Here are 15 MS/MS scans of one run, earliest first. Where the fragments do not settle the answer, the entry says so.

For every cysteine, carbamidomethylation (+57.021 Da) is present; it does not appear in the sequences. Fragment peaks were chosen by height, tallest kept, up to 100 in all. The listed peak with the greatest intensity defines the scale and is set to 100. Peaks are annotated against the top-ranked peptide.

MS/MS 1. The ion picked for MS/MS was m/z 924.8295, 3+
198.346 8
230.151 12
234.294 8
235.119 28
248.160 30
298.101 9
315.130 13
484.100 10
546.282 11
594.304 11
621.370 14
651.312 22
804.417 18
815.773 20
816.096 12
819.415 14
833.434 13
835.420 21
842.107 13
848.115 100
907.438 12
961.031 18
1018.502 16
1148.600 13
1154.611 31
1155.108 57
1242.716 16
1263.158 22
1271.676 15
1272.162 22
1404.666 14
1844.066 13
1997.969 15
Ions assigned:
248.160,y2
621.370,y12(2+)
961.031,y19(2+)
1154.611,y22(2+)
1271.676,y24(2+)
848.115,y24(3+)
230.151,b2
1263.158,y24-NH3(2+)
1155.108,y22(2+)+i
Top candidate: TKPHCNIGTIGHVDHGKTTLTAAITK at M+1
Reliability: toss-up

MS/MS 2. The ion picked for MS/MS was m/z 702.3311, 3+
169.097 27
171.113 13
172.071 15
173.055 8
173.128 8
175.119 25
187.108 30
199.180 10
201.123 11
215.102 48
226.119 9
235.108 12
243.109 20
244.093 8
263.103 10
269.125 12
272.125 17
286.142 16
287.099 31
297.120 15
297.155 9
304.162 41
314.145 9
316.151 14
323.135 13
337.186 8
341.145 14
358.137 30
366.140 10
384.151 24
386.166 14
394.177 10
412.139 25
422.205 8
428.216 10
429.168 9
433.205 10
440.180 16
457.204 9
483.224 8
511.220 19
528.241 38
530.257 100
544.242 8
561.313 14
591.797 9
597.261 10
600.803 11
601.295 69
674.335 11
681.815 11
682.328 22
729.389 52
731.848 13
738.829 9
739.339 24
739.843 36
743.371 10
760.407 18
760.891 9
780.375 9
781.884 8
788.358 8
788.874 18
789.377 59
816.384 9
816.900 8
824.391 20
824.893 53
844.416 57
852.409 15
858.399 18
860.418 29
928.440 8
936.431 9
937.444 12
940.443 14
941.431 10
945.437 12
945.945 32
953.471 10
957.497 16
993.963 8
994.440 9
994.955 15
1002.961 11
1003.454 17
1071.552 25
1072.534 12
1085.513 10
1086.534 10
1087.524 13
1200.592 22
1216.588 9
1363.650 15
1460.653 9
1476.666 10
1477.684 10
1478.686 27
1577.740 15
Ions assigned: no ion series assigned
Top candidate: no confident match

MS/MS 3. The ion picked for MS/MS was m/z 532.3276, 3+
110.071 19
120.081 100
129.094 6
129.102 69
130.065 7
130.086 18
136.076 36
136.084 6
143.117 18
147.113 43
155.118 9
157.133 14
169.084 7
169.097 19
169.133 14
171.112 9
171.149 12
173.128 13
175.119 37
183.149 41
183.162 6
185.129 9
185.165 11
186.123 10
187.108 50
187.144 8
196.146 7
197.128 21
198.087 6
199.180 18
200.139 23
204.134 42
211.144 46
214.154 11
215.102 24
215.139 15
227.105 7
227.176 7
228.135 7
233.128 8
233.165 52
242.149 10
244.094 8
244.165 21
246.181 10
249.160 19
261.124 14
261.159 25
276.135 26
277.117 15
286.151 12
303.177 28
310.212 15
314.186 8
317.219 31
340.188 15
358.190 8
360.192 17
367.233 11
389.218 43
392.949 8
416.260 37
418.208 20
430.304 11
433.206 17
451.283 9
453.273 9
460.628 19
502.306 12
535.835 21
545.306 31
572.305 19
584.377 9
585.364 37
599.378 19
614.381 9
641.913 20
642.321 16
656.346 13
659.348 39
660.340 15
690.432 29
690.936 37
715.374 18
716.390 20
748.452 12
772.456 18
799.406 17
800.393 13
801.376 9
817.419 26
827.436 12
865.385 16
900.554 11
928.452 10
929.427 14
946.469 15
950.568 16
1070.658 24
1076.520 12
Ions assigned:
147.113,y1
204.134,y2
317.219,y3
430.304,y4
772.456,y7
900.554,y8
1070.658,y10
535.835,y10(2+)
585.364,y11(2+)
641.913,y12(2+)
690.432,y13(2+)
460.628,y13(3+)
215.102,b2
129.102,y1-H2O
130.086,y1-NH3
186.123,y2-H2O
187.108,a2
690.936,y13(2+)+i
Top candidate: VDPLVGLKENVILGK at M+1
Reliability: near certain
Modified residues: none
Share of listed intensity explained: 26%
Source protein: DNA-directed RNA polymerase subunit beta' (rpoC, B0MHE6)
Residues whose order the peaks leave open: V1-D2, G6-L7, E9-V11

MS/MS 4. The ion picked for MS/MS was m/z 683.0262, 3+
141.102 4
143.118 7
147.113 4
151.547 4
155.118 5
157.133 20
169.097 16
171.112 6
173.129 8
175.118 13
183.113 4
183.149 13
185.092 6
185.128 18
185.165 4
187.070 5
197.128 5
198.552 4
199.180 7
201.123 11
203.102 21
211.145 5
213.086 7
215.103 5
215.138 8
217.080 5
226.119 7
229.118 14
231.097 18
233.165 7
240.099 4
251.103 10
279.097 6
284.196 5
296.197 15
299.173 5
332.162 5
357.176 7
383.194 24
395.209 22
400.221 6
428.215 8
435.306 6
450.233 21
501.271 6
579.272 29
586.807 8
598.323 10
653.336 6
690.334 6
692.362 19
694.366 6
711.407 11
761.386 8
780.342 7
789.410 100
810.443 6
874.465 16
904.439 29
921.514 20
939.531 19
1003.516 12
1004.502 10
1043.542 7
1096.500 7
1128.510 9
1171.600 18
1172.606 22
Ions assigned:
175.118,y1
450.233,y4
579.272,y5
692.362,y6
789.410,y7
395.209,y7(2+)
904.439,y8
1003.516,y9
1171.600,y11
185.128,b2
284.196,b3
598.323,b6
711.407,b7
874.465,b8
694.366,b7-NH3
157.133,a2
141.102,int. PA-CO
143.118,int. GI-CO
169.097,int. PA
171.112,int. GI
183.149,int. PL-CO
185.092,int. DP-CO
201.123,int. VE-CO
211.145,int. PL
213.086,int. DP
215.103,int. VD
217.080,int. ES
229.118,int. VE
299.173,int. QGI
332.162,int. YPA
357.176,int. VEQ
383.194,int. PAVD
428.215,int. EQGI
1172.606,y11+i
Top candidate: AIVEQGIYPAVDPLESTSR at M+2
Reliability: near certain
Modified residues: none
Share of listed intensity explained: 65%
Source protein: ATP synthase subunit beta (atpD, B0MFM5)
Residues whose order the peaks leave open: A1-I2, E4-G6, P9-A10, S16-S18

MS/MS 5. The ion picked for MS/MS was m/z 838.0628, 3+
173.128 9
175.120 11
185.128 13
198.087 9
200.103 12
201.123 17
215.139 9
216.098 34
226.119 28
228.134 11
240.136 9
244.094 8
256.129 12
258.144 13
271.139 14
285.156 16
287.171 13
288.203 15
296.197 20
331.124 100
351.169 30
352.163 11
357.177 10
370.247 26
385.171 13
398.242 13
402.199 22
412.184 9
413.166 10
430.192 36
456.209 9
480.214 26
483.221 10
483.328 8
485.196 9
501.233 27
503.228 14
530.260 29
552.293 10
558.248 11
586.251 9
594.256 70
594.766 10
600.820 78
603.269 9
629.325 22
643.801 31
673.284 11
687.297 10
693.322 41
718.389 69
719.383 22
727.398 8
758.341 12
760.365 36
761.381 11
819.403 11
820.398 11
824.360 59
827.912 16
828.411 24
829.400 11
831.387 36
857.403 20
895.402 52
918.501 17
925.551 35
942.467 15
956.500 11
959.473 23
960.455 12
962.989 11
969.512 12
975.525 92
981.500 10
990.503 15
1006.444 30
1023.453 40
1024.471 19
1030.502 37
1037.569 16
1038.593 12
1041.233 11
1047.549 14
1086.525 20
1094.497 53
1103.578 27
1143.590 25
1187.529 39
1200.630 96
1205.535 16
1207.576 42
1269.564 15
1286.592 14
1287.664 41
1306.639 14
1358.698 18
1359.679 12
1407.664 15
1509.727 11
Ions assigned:
351.169,y3
480.214,y4
594.256,y5
693.322,y6
824.360,y7
895.402,y8
1023.453,y9
1094.497,y10
1207.576,y11
1306.639,y12
216.098,b2
331.124,b3
430.192,b4
501.233,b5
558.248,b6
673.284,b7
1205.535,b13
287.171,y3-CH4SO
629.325,y6-CH4SO
760.365,y7-CH4SO
1006.444,y9-NH3
503.228,y9-H2O(2+)
1030.502,y10-CH4SO
198.087,b2-H2O
412.184,b4-H2O
413.166,b4-NH3
483.221,b5-H2O
1187.529,b13-H2O
1286.592,b14-H2O
402.199,a4
530.260,a6
228.134,int. VAG
244.094,int. AGD
271.139,int. AQA
Top candidate: TNDVAGDGTTTATVLAQAMVNEGM[+15.9949]K at M+1
Reliability: near certain
Modified residues: oxidation on M24
Share of listed intensity explained: 43%
Source protein: Chaperonin GroEL (groL, B0MGN8)
Residues whose order the peaks leave open: T1-N2, G8-T13, G23-K25

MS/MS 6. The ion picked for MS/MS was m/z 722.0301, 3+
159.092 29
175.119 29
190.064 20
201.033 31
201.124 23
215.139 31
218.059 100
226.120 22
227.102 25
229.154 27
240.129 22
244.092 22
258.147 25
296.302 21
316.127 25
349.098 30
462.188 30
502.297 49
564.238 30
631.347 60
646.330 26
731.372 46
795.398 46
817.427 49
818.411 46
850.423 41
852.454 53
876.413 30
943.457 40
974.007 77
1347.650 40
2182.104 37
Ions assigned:
502.297,y4
631.347,y5
817.427,y6
795.398,y13(2+)
974.007,y16(2+)
218.059,b2
349.098,b3
462.188,b4
731.372,b6
943.457,b8
1347.650,b12
258.147,y2-NH3
190.064,a2
244.092,int. EN
316.127,int. WE
159.092,Imm-W
Top candidate: GCMILRPN[+0.9840]GYAIWENIQK
Reliability: near certain
Modified residues: deamidation on N8
Share of listed intensity explained: 58%
Source protein: Proline--tRNA ligase (proS, B0MEL1)
Residues whose order the peaks leave open: G1-C2, P7-N8, G9-I12, N15-K18

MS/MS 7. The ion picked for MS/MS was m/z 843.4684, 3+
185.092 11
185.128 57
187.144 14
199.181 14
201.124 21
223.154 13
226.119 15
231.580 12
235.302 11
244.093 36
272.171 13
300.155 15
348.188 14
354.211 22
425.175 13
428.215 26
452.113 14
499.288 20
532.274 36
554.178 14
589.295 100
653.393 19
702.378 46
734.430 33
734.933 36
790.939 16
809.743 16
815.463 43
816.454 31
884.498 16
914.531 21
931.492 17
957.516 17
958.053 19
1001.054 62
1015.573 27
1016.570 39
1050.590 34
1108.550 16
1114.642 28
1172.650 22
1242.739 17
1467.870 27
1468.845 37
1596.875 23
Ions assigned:
348.188,y4
532.274,y6
589.295,y7
702.378,y8
815.463,y9
914.531,y10
1015.573,y11
1114.642,y12
1242.739,y13
734.430,y15(2+)
1001.054,y20(2+)
1050.590,y21(2+)
185.128,b2
300.155,b3
428.215,b4
931.492,b9
499.288,y11-H2O(2+)
185.092,int. PS
201.124,int. VT
226.119,int. PQ
244.093,int. DQ
354.211,int. PQK
734.933,y15(2+)+i
1016.570,y11+i
Top candidate: ALDQVSFGIEPQKVTVILGPSGSGK at M+1
Reliability: near certain
Modified residues: none
Share of listed intensity explained: 67%
Source protein: ABC transporter, ATP-binding protein (HMP0721_1941, E6MIV6)
Residues whose order the peaks leave open: A1-L2, S6-I9, P11-Q12, P20-S21, G22-K25

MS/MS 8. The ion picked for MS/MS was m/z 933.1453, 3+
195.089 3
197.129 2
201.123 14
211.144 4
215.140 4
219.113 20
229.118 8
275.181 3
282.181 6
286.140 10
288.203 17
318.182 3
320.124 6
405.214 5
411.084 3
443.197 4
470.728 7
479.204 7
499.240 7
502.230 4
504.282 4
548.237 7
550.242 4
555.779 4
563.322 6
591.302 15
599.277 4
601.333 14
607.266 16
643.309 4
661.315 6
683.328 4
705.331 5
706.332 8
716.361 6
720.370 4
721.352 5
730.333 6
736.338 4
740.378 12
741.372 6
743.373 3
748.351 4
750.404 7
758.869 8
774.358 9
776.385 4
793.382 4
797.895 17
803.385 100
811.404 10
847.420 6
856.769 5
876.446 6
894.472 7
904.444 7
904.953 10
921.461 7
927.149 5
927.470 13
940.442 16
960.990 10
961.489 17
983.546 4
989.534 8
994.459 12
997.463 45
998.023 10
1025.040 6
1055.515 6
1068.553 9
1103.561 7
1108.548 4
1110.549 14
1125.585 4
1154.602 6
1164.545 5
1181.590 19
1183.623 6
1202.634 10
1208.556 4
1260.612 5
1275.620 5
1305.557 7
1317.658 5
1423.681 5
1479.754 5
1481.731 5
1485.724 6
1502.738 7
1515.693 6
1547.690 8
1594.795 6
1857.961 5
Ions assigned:
479.204,y4
550.242,y5
607.266,y6
706.332,y7
803.385,y8
940.442,y9
470.728,y9(2+)
997.463,y10
499.240,y10(2+)
1110.549,y11
555.779,y11(2+)
1181.590,y12
591.302,y12(2+)
1479.754,y16
740.378,y16(2+)
1594.795,y17
797.895,y17(2+)
847.420,y18(2+)
904.444,y19(2+)
960.990,y20(2+)
1025.040,y21(2+)
1068.553,y22(2+)
856.769,y26(3+)
894.472,y27(3+)
229.118,b2
286.140,b3
548.237,b5
661.315,b6
748.351,b7
876.446,b8
989.534,b9
1103.561,b10
1202.634,b11
1317.658,b12
716.361,b14(2+)
1502.738,b15
1164.545,y12-NH3
643.309,b6-H2O
730.333,b7-H2O
1485.724,b15-NH3
743.373,b15-NH3(2+)
201.123,a2
195.089,int. GH
197.129,int. PV
318.182,int. LGF
320.124,int. GFD
904.953,y19(2+)+i
961.489,y20(2+)+i
Top candidate: DLGFDLSKLNVN[+0.9840]GGAIAIGHPVGASGCR at M+1
Reliability: very likely
Modified residues: deamidation on N12
Share of listed intensity explained: 64%
Source protein: Acetyl-CoA acetyltransferase (ANACAC_00256, B0M9N4)
Residues whose order the peaks leave open: F4-D5, S25-R28

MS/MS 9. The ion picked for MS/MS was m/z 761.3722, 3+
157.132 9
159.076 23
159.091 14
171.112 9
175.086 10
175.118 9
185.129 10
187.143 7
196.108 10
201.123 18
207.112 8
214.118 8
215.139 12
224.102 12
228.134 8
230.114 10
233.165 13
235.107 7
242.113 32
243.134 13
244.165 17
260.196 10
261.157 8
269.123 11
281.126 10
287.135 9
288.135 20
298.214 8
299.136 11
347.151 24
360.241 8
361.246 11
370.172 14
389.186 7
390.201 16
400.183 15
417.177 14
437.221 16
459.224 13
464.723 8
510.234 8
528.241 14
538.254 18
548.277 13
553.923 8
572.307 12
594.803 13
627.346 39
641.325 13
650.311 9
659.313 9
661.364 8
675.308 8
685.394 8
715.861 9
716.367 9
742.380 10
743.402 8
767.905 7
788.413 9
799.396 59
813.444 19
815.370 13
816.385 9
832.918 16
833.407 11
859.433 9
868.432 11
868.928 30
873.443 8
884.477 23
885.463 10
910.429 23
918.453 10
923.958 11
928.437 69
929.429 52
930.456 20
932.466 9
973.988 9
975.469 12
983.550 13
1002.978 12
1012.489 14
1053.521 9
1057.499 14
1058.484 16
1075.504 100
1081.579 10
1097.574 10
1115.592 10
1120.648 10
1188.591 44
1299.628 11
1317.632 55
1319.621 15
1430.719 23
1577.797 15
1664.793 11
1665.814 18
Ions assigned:
260.196,y2
361.246,y3
627.346,y5
742.380,y6
799.396,y7
928.437,y8
464.723,y8(2+)
1075.504,y9
538.254,y9(2+)
1188.591,y10
594.803,y10(2+)
1317.632,y11
659.313,y11(2+)
1430.719,y12
715.861,y12(2+)
1577.797,y13
1664.793,y14
832.918,y14(2+)
868.432,y15(2+)
932.466,y16(2+)
159.076,b2
910.429,y8-H2O
1057.499,y9-H2O
1058.484,y9-NH3
1299.628,y11-H2O
650.311,y11-H2O(2+)
859.433,y15-H2O(2+)
923.958,y16-NH3(2+)
973.988,y17-H2O(2+)
1002.978,y18-NH3(2+)
1053.521,y19-NH3(2+)
242.113,b3-H2O
299.136,b4-H2O
400.183,b5-H2O
528.241,b6-H2O
187.143,int. TI-CO
207.112,int. SF-CO
215.139,int. TI
230.114,int. TQ
235.107,int. SF
243.134,int. LE
269.123,int. GTQ-H2O
287.135,int. GTQ
390.201,int. FLE
716.367,y12(2+)+i
868.928,y15(2+)+i
Top candidate: GTTGTQASFLELFEGDHETIK at M+1
Reliability: near certain
Modified residues: none
Share of listed intensity explained: 57%
Source protein: Adenylosuccinate lyase (purB, B0MBN7)
Residues whose order the peaks leave open: G1-T2, T3-T5, H17-E18, I20-K21

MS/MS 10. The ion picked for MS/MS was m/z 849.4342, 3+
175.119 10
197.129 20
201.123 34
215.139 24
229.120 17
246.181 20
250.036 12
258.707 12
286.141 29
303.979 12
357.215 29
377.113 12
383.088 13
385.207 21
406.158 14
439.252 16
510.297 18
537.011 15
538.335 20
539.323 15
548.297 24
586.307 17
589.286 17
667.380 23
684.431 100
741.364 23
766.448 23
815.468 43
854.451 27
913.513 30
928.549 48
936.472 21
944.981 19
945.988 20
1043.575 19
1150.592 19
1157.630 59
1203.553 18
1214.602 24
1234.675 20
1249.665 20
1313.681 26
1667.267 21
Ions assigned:
246.181,y2
684.431,y6
815.468,y7
928.549,y8
1043.575,y9
1157.630,y10
538.335,b6
667.380,b7
766.448,b8
913.513,b9
586.307,b11(2+)
357.215,y3-H2O
197.129,int. PV
201.123,int. EV-CO
229.120,int. EV
377.113,int. M[+15.9949]NN[+0.9840]
406.158,int. FEE
Top candidate: AGKPALEVFEEAM[+15.9949]NN[+0.9840]IMPVLEVK
Reliability: very likely
Alternative assignments: AGKPALEVFEEAM[+15.9949]N[+0.9840]NIMPVLEVK - long shot
Modified residues: oxidation on M13 and deamidation on N15
Share of listed intensity explained: 52%
Source protein: Small ribosomal subunit protein uS7 (rpsG, B0MHE8)
Residues whose order the peaks leave open: A1-L6, A12-M13, P18-E21, V22-K23

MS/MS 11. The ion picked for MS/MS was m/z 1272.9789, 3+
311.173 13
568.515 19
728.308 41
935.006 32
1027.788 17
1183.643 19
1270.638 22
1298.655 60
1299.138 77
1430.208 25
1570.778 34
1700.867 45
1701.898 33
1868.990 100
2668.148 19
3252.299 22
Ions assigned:
1183.643,y11
1700.867,y16
1868.990,y18
935.006,y18(2+)
1298.655,y25(2+)
1570.778,b31(2+)
Top candidate: DGSITSVQAVYVPADDLTDPAPATTFAHLDATTVLSR at M+1
Reliability: toss-up

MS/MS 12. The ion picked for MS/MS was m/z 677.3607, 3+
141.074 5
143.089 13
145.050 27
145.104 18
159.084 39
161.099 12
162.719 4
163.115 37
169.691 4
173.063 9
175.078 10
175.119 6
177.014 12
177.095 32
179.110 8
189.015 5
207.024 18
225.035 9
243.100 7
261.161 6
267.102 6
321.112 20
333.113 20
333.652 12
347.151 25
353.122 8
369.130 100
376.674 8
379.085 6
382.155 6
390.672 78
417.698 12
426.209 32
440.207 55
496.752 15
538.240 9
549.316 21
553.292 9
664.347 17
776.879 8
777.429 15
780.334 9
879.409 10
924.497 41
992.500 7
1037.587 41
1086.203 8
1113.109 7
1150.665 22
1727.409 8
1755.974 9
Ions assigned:
175.119,y1
549.316,y4
664.347,y5
777.429,y6
924.497,y7
1037.587,y8
1150.665,y9
538.240,b4
333.652,b5(2+)
780.334,b6
390.672,b6(2+)
879.409,b7
440.207,b7(2+)
992.500,b8
496.752,b8(2+)
553.292,b9(2+)
382.155,b6-NH3(2+)
261.161,int. LF
Top candidate: DREHQNVLLFIDNIFR at M+1
Reliability: near certain
Modified residues: none
Share of listed intensity explained: 41%
Source protein: ATP synthase subunit beta (atpD, B0MJ77)
Residues whose order the peaks leave open: D1-H4, N13-F15

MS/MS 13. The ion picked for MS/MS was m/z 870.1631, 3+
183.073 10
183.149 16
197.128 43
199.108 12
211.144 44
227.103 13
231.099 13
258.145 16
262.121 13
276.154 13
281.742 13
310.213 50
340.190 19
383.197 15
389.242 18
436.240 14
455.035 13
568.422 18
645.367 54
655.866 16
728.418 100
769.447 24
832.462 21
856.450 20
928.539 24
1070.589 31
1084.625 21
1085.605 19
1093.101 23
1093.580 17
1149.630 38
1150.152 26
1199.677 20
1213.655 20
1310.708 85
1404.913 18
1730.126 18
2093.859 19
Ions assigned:
276.154,y2
389.242,y3
728.418,y6
928.539,y8
1084.625,y10
1213.655,y11
1310.708,y12
655.866,y12(2+)
769.447,y14(2+)
1093.101,y20(2+)
1149.630,y21(2+)
211.144,b2
310.213,b3
1070.589,b10
258.145,y2-H2O
183.149,a2
197.128,int. PV
199.108,int. PE-CO
227.103,int. PE
262.121,int. FN
340.190,int. IPE
Top candidate: IPVLFNTLGDVKPEGVSIPELLEK at M+1
Reliability: very likely
Modified residues: none
Share of listed intensity explained: 66%
Source protein: Malonyl CoA-acyl carrier protein transacylase (fabD, E6MHX1)
Residues whose order the peaks leave open: I1-P2, F5-D10, V11-K12, G15-V16, S17-I18, P19-L21, E23-K24

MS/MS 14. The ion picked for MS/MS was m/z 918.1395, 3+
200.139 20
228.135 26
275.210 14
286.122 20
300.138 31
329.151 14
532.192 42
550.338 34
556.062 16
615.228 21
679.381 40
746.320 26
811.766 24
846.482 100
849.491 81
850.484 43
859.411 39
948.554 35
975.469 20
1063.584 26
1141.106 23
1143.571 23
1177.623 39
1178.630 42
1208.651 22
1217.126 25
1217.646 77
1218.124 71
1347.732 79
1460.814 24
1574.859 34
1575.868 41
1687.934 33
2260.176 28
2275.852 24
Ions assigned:
275.210,y2
550.338,y5
679.381,y6
849.491,y8
948.554,y9
1063.584,y10
1177.623,y11
1347.732,y13
1460.814,y14
1574.859,y15
1687.934,y16
1217.126,y23(2+)
300.138,b3-H2O
286.122,int. MPG
532.192,int. PGMMD
1178.630,y11+i
1575.868,y15+i
Top candidate: VSMPGMMDTILNLGLNDVAVEGFAKK at M+2
Reliability: very likely
Modified residues: none
Share of listed intensity explained: 51%
Source protein: Pyruvate, phosphate dikinase (ppdK, B0MAG9)
Residues whose order the peaks leave open: V1-M3, P4-I10, G14-L15, A19-V20, G22-A24

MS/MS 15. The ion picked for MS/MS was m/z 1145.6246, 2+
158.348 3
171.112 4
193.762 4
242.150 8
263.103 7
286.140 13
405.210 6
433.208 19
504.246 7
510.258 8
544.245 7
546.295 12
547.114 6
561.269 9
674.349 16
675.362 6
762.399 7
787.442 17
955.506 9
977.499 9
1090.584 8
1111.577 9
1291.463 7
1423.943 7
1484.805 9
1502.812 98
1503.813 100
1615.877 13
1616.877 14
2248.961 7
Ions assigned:
762.399,y8
977.499,y10
1090.584,y11
1502.812,y15
1615.877,y16
171.112,b2
286.140,b3
433.208,b4
546.295,b5
674.349,b6
787.442,b7
1484.805,y15-H2O
405.210,a4
242.150,int. IQ
263.103,int. DF
504.246,int. DFIQ
1503.813,y15+i
1616.877,y16+i
Top candidate: GIDFIQIPTTLLSQVDSSIGGK at M+1
Reliability: very likely
Modified residues: none
Share of listed intensity explained: 82%
Source protein: 3-dehydroquinate synthase (aroB, B0M9S9)
Residues whose order the peaks leave open: G1-I2, P8-L11, S13-Q14, V15-K22

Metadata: The study's record names Anaerostipes caccae and Pseudoramibacter alactolyticus. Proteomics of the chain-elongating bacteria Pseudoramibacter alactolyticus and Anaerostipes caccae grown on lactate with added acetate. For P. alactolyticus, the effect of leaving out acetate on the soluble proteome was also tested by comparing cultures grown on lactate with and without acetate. Recorded for this sample: material: cells; time: mid-exponential phase. The proteins underwent trypsin digestion. The measurements used Q Exactive as the mass spectrometer and HCD for fragmentation.